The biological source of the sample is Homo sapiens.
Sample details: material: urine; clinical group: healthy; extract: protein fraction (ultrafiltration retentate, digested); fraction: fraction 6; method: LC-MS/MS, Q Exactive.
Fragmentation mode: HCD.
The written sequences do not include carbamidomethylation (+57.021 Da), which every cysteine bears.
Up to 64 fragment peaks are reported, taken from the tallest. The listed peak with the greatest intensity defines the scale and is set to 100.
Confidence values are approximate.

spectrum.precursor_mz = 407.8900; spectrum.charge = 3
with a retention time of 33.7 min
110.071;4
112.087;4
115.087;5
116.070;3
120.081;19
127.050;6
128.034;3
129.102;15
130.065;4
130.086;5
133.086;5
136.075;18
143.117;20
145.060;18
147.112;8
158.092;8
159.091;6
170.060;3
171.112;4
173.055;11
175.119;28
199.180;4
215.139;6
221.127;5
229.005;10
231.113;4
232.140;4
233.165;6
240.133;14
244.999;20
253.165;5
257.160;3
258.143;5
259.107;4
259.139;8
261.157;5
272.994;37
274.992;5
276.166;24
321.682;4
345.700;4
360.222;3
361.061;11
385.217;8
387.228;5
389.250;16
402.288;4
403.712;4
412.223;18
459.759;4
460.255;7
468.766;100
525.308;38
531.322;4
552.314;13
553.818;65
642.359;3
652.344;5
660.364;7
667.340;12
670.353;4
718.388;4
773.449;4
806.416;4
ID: N[Deamidated]GLLRDYLTR (confidence 0.99)
Mods: deamidation on N1 | Chemical formula: C53H88N16O17 | Theoretical neutral mass: 1220.6513 Da | Residues the ladder does not order: none
What each peak is: 112.087 -> immonium R-17, 136.075 -> immonium Y, 143.117 -> GL-28 internal, 145.060 -> a2, 158.092 -> y1-17, 171.112 -> GL internal, 173.055 -> b2, 175.119 -> y1, 215.139 -> LT internal, 258.143 -> a3, 259.139 -> y2-17, 276.166 -> y2, 385.217 -> LRD internal, 389.250 -> y3, 403.712 -> y6-17^2, 412.223 -> y6^2, 459.759 -> y7-18^2, 460.255 -> y7-17^2, 468.766 -> y7^2, 525.308 -> y8^2, 552.314 -> y4, 553.818 -> y9^2, 642.359 -> a6, 652.344 -> b6-18, 667.340 -> y5, 670.353 -> b6, 806.416 -> y6-17